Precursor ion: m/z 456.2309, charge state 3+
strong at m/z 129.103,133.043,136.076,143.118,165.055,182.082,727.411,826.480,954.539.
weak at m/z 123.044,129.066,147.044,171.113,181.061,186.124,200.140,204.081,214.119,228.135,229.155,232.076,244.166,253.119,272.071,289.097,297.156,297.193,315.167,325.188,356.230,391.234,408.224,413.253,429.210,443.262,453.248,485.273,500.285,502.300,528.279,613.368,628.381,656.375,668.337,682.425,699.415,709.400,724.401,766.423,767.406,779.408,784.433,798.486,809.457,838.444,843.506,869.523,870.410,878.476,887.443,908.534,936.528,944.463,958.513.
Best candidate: GIKGEKNVQC[Carbamidomethyl]AY (very strong, 99%)
Monoisotopic mass: 1365.6711 Da
Precursor error: -0.2 ppm
Backbone bonds with an ion: 9 of 11
Taxon: Caenorhabditis elegans
Precursor neutral mass: 1365.671 Da
Residues the ladder does not order: G1-I2, K3-G4
Identified fragments:
182.082 → y1
253.119 → y2
171.113 → b2
356.230 → b4
485.273 → b5
613.368 → b6
727.411 → b7
826.480 → b8
954.539 → b9
709.400 → b7-H2O
809.457 → b8-NH3
936.528 → b9-H2O
143.118 → a2
699.415 → a7
798.486 → a8
186.124 → internal-KG
200.140 → internal-VQ-CO
204.081 → internal-C[Carbamidomethyl]A-CO
214.119 → internal-NV
228.135 → internal-VQ
232.076 → internal-C[Carbamidomethyl]A
289.097 → internal-QC[Carbamidomethyl]
297.156 → internal-KGE-H2O
315.167 → internal-KGE
429.210 → internal-GEKN
443.262 → internal-KGEK
133.043 → Imm-C(cam)
136.076 → Imm-Y

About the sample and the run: The biological source of the sample is Caenorhabditis elegans. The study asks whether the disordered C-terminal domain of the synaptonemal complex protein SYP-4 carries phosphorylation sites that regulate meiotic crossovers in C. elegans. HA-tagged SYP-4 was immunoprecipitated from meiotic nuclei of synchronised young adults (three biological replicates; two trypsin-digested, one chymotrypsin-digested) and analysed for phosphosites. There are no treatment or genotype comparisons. Recorded for this sample: strain: syp-4::ha(ie29); gfp::cosa-1(meIs8); genotype: HA-tagged SYP-4, GFP-tagged COSA-1; material: meiotic nuclei from germline; time: young adult (48 hours after L1); medium: peptone-enriched nematode growth medium with E. coli OP50; treatment: bait: anti-HA antibody (SYP-4::HA); extract: anti-HA immunoprecipitation, in-gel digestion. Peptides were generated by digestion with chymotrypsin.